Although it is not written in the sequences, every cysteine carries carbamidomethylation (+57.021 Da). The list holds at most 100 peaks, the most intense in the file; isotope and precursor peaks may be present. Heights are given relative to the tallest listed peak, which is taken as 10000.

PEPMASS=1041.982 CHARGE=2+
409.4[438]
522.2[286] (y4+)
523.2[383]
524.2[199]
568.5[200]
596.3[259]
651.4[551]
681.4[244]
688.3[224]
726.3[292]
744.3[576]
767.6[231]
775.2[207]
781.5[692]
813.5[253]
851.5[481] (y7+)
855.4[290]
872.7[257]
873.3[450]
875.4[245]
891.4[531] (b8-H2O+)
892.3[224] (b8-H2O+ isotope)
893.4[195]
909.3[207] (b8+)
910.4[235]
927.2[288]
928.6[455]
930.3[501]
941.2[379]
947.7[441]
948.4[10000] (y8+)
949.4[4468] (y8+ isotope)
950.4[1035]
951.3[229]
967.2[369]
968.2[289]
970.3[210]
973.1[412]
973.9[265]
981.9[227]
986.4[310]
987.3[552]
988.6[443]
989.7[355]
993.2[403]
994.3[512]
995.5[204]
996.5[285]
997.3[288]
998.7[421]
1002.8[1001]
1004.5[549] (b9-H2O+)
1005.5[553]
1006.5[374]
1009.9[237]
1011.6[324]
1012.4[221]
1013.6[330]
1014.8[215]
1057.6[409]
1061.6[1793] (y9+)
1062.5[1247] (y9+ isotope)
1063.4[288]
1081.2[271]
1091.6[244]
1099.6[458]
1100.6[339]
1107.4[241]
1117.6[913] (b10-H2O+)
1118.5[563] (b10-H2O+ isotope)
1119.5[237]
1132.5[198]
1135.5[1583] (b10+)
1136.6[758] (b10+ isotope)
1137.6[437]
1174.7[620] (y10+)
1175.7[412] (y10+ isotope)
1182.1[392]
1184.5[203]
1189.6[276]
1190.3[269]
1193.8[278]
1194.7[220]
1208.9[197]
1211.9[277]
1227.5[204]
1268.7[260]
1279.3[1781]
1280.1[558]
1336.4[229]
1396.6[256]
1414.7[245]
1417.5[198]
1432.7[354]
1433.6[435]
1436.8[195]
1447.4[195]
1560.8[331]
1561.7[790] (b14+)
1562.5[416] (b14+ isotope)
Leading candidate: EDFSTAEELLPSIEMSER [probable]
Molecular formula: C88H139N21O35S
Theoretical neutral mass: 2081.9463 Da
Intensity explained: 47%
Cleavages seen: 5 of 17
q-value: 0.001
Measured neutral mass: 2081.949 Da
Residues the ladder does not order: E1-E8, S12-E14, M15-R18

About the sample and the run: The biological material was derived from Trypanosoma cruzi Dm28c. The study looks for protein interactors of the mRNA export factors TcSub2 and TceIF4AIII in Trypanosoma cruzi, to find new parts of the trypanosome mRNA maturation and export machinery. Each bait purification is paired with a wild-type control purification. Proteins were subjected to digestion with trypsin. Tandem mass spectra were obtained on LTQ Orbitrap XL ETD. Fragment masses are of low resolution, good to about 0.5 m/z.